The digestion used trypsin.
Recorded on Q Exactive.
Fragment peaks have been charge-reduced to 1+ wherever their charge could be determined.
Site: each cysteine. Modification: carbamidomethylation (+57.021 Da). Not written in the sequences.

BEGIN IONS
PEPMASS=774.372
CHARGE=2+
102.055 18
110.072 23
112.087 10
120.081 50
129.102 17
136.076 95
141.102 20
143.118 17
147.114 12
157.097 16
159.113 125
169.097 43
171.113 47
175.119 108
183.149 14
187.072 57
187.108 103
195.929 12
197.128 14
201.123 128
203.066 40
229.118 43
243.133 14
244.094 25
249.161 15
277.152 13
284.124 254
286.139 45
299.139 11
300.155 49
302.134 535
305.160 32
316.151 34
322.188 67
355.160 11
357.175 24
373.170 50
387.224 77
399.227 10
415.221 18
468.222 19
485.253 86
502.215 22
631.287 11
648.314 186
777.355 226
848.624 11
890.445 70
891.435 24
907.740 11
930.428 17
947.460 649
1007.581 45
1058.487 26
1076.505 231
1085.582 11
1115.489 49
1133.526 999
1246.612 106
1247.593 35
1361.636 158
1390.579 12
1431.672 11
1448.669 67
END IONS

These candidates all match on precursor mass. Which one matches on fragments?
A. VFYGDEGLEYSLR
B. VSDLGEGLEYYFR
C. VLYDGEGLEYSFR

Option B, VSDLGEGLEYYFR. Matches (b and y ions) = 2 for A, 15 for B and 3 for C.

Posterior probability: 99%
Ions assigned: y1 175.119; y2 322.188; y3 485.253; y4 648.314; y5 777.355; y6 890.445; y7 947.460; y8 1076.505; y9 1133.526; y10 1246.612; y11 1361.636; y12 1448.669; b2 187.108; b3 302.134; b4 415.221; y2-NH3 305.160; y3-NH3 468.222; y4-NH3 631.287; y7-NH3 930.428; y8-H2O 1058.487; b2-H2O 169.097; b3-H2O 284.124; a2 159.113; a4 387.224; internal LG-CO 143.118; internal LG 171.113; internal GE 187.072; internal DL-CO 201.123; internal SD 203.066; internal DL 229.118; internal LE 243.133; internal GEG 244.094; internal DLG 286.139; internal LGE 300.155; internal SDL 316.151; internal LGEG 357.175; internal SDLG 373.170; imm. E 102.055; imm. R-NH3 112.087; imm. F 120.081; imm. Y 136.076